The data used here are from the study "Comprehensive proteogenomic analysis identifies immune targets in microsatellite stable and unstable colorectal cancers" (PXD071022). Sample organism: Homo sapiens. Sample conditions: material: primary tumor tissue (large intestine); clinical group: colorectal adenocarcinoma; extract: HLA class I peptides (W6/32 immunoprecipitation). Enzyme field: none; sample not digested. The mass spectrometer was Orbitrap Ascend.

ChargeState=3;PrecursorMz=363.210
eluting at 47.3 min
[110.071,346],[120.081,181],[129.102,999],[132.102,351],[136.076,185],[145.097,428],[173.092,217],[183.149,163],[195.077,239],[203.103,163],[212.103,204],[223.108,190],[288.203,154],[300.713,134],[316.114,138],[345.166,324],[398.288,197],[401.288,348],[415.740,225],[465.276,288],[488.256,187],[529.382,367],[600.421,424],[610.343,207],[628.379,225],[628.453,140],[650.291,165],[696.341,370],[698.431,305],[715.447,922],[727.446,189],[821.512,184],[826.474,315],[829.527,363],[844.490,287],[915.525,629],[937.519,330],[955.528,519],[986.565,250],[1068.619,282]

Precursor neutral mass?
1086.608 Da, i.e. (m/z − 1.00728) × 3.

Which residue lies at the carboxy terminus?
Residue: leucine or isoleucine (L/I).

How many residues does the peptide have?
Number of residues: 10.

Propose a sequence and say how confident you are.
TAAEDAKLRL
Confidence: 99%
Competing matches: nothing close

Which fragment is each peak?
715.447 y6; 915.525 y8; 145.097 a2; 600.421 y5; 529.382 y4; 132.102 y1; 401.288 y3; 826.474 y7-H2O; 844.490 y7; 986.565 y9; 173.092 b2; 398.288 int. KLR; 288.203 y2; 316.114 int. AED; 300.713 y5(2+)

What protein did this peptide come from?
Myosin-14 (MYH14, Q7Z406), residues 1573 to 1582.

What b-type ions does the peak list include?
b2.